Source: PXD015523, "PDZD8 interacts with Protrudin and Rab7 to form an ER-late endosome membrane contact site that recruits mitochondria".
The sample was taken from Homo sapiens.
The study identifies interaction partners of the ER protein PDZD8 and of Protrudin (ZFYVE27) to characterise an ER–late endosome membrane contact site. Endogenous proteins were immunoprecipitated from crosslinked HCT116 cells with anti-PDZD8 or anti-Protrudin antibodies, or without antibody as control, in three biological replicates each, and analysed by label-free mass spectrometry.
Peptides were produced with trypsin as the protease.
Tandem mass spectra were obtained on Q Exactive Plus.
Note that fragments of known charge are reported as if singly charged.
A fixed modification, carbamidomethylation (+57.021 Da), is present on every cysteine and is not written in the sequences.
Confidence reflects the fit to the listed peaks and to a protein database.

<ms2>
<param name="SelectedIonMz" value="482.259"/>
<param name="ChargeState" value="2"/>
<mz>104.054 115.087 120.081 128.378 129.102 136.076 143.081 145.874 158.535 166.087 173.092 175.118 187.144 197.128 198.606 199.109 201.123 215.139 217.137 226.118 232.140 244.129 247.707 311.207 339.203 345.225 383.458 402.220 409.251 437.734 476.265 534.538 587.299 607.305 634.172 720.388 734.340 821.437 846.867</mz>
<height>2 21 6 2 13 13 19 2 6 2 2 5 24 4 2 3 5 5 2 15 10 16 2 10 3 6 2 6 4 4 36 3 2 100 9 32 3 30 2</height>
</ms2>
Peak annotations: 175.118 = y1, 232.140 = y2, 345.225 = y3, 476.265 = y4, 607.305 = y5, 720.388 = y6, 821.437 = y7, 143.081 = b2, 244.129 = b3, 402.220 = y7-H2O++, 437.734 = y8-H2O++, 226.118 = b3-H2O, 339.203 = b4-H2O, 115.087 = a2, 173.092 = internal-AT, 187.144 = internal-TL-CO, 197.128 = internal-TL-H2O, 215.139 = internal-TL, 104.054 = imm(M)
Call: AATLMMLGR (confident)
Matched intensity: 79% | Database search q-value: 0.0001 | From protein: DnaJ homolog subfamily C member 7 (DNAJC7, Q99615) | Protein positions: 69-77 | Protein's organism: Homo sapiens | Residues the ladder does not order: none